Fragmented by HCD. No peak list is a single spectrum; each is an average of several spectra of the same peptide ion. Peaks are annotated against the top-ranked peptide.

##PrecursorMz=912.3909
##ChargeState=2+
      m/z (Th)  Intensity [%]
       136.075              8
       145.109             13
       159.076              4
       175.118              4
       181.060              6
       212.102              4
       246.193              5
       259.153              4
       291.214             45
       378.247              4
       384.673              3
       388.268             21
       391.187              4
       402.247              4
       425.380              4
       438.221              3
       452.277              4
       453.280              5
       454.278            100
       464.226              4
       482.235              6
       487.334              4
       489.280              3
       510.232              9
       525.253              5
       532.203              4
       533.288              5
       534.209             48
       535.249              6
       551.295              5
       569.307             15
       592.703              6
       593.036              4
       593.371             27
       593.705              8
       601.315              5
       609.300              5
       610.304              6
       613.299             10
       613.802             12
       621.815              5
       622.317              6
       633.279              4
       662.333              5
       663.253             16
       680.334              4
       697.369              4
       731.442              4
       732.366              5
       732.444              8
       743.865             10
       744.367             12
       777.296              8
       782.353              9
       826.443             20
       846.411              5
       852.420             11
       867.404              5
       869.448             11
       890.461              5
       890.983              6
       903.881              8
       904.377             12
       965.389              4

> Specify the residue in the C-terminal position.
K (lysine).

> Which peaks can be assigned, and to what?
Y immonium	136.075
tag ion	145.109
b1	259.153
y1	291.214
a2	391.187
y2	454.278
b3	534.209
y3-18	551.295
y3	569.307
b4	663.253
y4	732.366
b5	777.296
y5	846.411
p-17(2+)	903.881
p-17(2+) 13C	904.377

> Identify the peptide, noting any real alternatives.
[iTRAQ4plex]-NC[Carbamidomethyl]DENSNNYDYK[iTRAQ4plex]
Confidence in the match: confident

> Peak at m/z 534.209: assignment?
The peak at m/z 534.209 is assigned to b3, which represents the first 3 residues (NCD), charge 1+.

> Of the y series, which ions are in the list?
y1, y2, y3, y4 and y5.